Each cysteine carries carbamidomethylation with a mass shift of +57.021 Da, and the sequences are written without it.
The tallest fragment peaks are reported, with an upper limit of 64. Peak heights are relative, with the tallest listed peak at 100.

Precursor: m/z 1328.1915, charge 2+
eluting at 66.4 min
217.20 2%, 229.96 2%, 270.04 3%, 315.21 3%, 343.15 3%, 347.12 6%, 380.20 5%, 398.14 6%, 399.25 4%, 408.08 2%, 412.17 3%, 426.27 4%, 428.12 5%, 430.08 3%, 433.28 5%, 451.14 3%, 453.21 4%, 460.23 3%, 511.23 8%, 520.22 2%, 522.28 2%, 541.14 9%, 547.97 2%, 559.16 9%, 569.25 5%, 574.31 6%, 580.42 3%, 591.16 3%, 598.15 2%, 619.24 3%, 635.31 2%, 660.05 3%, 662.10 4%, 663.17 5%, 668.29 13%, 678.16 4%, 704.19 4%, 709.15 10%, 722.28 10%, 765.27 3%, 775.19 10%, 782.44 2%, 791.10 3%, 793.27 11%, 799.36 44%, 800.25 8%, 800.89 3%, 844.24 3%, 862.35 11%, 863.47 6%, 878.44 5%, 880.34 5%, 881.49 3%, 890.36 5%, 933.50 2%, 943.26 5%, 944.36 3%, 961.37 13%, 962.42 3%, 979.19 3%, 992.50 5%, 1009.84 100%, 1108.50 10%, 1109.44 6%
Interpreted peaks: [(347.12, "y3"), (460.23, "y4"), (574.31, "y5"), (799.36, "y7"), (1108.50, "y10"), (229.96, "b3"), (343.15, "b4"), (430.08, "b5"), (559.16, "b6"), (722.28, "b7"), (793.27, "b8"), (880.34, "b9"), (782.44, "y7-NH3"), (992.50, "y9-NH3"), (412.17, "b5-H2O"), (541.14, "b6-H2O"), (704.19, "b7-H2O"), (775.19, "b8-H2O"), (862.35, "b9-H2O"), (961.37, "b10-H2O"), (315.21, "a4"), (765.27, "a8"), (800.25, "y7 iso1"), (863.47, "b9-H2O iso1"), (881.49, "b9 iso1"), (962.42, "b10-H2O iso1"), (1109.44, "y10 iso1")]
Rank 1: DGGLSEYASVPGDWLVPLPQNLSLK
ID confidence: 99%
PTMs: none
Chemical formula: C121H187N29O38
Calculated mass: 2654.3592 Da
Precursor mass error: +3.5 ppm
Species: Bacillus subtilis
Neutral mass: 2654.368 Da
Order not fixed by the main ion series: D1-G3, V10-L15, V16-L18, P19-Q20, S23-K25

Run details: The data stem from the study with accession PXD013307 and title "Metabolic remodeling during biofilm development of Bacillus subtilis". The sample derives from Bacillus subtilis subsp. subtilis NCIB 3610 = ATCC 6051 = DSM 10. Experimental condition: strain: NCIB 3610; material: pellicle biofilm cells; time: 32 h. Proteins were subjected to digestion with trypsin. The peptide ions were fragmented by HCD. Fragment m/z values are accurate only to about 0.5.